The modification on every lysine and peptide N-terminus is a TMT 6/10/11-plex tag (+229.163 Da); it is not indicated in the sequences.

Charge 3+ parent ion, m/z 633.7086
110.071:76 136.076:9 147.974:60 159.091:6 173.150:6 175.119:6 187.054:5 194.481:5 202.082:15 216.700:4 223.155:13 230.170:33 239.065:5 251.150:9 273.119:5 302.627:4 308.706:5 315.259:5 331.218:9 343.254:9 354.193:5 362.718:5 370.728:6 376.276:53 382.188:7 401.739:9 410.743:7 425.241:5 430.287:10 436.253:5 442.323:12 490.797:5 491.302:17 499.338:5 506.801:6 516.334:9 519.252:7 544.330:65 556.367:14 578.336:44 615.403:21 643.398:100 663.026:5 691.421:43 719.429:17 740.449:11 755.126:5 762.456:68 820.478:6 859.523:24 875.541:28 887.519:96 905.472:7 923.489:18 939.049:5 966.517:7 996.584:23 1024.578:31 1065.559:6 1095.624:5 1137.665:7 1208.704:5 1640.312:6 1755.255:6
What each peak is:
y1 +K	376.276
y2 +D	491.302
y3 +S	578.336
y4 +L	691.421
y5 +A	762.456
y6 +L	875.541
y7++ +H	506.801
b1 +T	331.218
b2 +V	430.287
b3 +N	544.330
b4 +V	643.398
b5 +P	740.449
b6 +F	887.519
b7 +H	1024.578
b8 +L	1137.665
b9 +A	1208.704
a3	516.334
a4	615.403
a6	859.523
a7	996.584
int. HL-CO	223.155
int. HL	251.150
int. PFH	382.188
H immonium	110.071
intact tag	230.170
Interpretation: TVNVPFHLALSDK (99%)
PTMs: only the fixed ones
Theoretical neutral mass: 1898.1031 Da
Matched intensity: 71%
Bonds covered: 12 of 12
Precursor neutral mass: 1898.104 Da
Order taken from the database: none

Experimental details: Taxon: Canis lupus familiaris. Sample details: strain: MDCK-II. Protein cleavage by trypsin. Note that the instrument was Orbitrap Fusion Lumos.